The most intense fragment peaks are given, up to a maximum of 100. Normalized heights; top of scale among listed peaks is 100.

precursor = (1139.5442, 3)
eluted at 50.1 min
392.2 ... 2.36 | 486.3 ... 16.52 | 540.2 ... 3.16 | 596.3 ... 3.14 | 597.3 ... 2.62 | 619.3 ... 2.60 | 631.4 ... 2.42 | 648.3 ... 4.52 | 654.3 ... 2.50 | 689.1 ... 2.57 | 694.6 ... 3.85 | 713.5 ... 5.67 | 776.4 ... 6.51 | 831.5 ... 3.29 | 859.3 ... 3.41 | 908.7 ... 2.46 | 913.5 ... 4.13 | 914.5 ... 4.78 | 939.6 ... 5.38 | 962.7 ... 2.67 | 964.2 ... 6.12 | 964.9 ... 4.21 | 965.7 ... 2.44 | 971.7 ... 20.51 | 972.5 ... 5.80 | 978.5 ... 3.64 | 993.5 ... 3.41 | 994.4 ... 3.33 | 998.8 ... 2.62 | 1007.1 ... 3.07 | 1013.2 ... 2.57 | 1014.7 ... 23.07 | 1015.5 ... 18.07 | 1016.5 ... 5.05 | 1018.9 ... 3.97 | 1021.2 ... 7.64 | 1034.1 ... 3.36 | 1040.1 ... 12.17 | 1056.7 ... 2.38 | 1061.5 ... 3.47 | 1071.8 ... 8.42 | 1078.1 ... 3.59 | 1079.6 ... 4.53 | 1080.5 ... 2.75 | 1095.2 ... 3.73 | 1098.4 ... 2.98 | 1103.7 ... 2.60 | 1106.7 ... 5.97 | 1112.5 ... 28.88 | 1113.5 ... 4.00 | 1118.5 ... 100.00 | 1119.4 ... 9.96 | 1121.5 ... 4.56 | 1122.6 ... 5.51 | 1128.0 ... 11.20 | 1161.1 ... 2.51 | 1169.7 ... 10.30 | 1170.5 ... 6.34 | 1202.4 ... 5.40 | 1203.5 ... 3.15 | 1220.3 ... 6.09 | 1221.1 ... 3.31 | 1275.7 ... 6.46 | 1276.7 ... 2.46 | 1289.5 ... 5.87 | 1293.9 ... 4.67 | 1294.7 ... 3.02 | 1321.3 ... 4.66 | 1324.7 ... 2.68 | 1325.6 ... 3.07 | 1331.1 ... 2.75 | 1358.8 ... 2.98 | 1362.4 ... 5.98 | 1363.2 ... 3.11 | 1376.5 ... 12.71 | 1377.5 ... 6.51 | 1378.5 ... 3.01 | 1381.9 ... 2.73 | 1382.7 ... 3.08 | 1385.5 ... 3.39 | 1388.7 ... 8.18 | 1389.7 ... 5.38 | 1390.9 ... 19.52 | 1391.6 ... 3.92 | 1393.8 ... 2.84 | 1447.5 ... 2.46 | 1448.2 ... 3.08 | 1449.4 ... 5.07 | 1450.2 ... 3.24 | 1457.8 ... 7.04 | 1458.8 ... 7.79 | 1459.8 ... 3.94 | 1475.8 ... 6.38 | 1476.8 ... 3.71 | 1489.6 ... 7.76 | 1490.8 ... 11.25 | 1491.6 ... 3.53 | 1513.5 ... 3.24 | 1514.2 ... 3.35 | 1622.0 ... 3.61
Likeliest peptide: VSIHSLGHM(+15.99)TPVLSPQNLLSC(+57.02)DTHQQQGC(+57.02)R
Est. probability: 99%
Close rivals: nothing close
Mods: oxidation on M9, carbamidomethylation on C21 and carbamidomethylation on C29
Molecular formula: C141H230N46O47S3
Calculated monoisotopic mass: 3415.6184 Da
Precursor mass error: -2.2 ppm
Explained intensity: 35%
Bond coverage: 16 of 29
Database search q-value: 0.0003
Neutral mass: 3415.611 Da
Order taken from the database: V1-I3, S5-L6, G7-H8, P11-V12, P15-L18, C21-T23, G28-R30
Assigned peaks: y17^2+ = 1014.7, y16^2+ = 971.7, y24^2+ = 1390.9, y11 = 1376.5, y27^3+ = 1040.1, y26^2+ = 1490.8, y20^2+ = 1169.7, y18^2+ = 1071.8, b13 = 1388.7, b14-H2O isotope = 1458.8, y12 = 1489.6, b14-H2O = 1457.8, y11 isotope = 1377.5, y6 = 776.4, b12 = 1275.7, b14 = 1475.8, y10 = 1289.5, b13 isotope = 1389.7, b24^2+ = 1321.3, b10 = 1079.6, y5 = 648.3, y7 = 913.5, b14 isotope = 1476.8, b9 = 978.5, b10-H2O = 1061.5, b8 = 831.5, b10 isotope = 1080.5, b6-H2O = 619.3, b12 isotope = 1276.7, y3 = 392.2

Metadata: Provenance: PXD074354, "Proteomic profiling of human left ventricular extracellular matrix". Derived from Homo sapiens. Sample conditions: material: decellularized left ventricular extracellular matrix (pooled). Digestion enzyme: trypsin. Instrument: LTQ Orbitrap, CID. Fragment masses are of low resolution, good to about 0.5 m/z.